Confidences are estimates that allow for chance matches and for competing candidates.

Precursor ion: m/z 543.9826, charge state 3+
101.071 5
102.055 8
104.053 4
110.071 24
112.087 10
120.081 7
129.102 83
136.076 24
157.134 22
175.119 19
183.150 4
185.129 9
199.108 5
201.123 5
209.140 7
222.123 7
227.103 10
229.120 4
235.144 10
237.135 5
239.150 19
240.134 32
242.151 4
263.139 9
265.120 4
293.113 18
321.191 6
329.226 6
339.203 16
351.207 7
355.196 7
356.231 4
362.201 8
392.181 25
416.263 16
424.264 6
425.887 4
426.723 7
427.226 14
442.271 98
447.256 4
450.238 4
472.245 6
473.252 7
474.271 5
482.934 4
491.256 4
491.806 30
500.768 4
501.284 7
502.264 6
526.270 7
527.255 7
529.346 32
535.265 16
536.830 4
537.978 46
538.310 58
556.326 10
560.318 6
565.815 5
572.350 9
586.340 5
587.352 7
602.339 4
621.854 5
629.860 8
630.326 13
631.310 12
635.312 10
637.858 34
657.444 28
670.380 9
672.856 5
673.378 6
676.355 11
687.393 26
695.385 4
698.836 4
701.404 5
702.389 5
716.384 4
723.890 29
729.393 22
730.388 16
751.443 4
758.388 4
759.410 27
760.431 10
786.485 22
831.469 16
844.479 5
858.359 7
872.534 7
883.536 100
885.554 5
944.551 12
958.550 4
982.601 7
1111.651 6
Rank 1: QKVYEVPEKIQIR
Confidence: 0.99
PTMs: none; Elemental formula: C74H124N20O21; Calculated mass: 1628.9250 Da; Share of listed intensity explained: 60%; Species: Akkermansia muciniphila; Precursor neutral mass: 1628.926 Da; Residues the ladder does not order: Q11-I12
Fragment annotation: 883.54 y7; 442.27 y7 2+; 538.31 precursor-NH3 3+; 537.98 precursor-H2O 3+; 637.86 y10 2+; 529.35 y4; 240.13 b2-NH3; 491.81 y8 2+; 657.44 y5; 687.39 y11 2+; 392.18 int. VYE; 136.08 Y immonium; 729.39 b6-H2O; 786.49 y6; 175.12 y1; 239.15 b2-H2O; 293.11 int. YE; 416.26 y3; 339.20 b3-NH3; 630.33 b5-H2O; 631.31 b5-NH3; 235.14 int. VY-CO; 112.09 R-NH3 immonium; 556.33 y9 2+; 227.10 int. PE; 263.14 int. VY; 102.06 E immonium; 501.28 b4-H2O; 355.20 int. PEK; 120.08 b2-H2O 2+; 982.60 y8; 1111.65 y9; 502.26 b4-NH3; 329.23 y5 2+; 199.11 int. PE-CO; 201.12 int. EV-CO; 101.07 a1; 265.12 int. YE-CO; 356.23 b3; 242.15 int. IQ; 229.12 int. EV; 751.44 y12 2+

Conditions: Sample origin: Akkermansia muciniphila ATCC BAA-835. Recorded for this sample: strain: MucT (ATCC BAA-835); material: cells; medium: basal medium; treatment: vehicle control; time: 21 h. Digestion protease: trypsin. Run on Orbitrap Exploris 480, fragmented with HCD.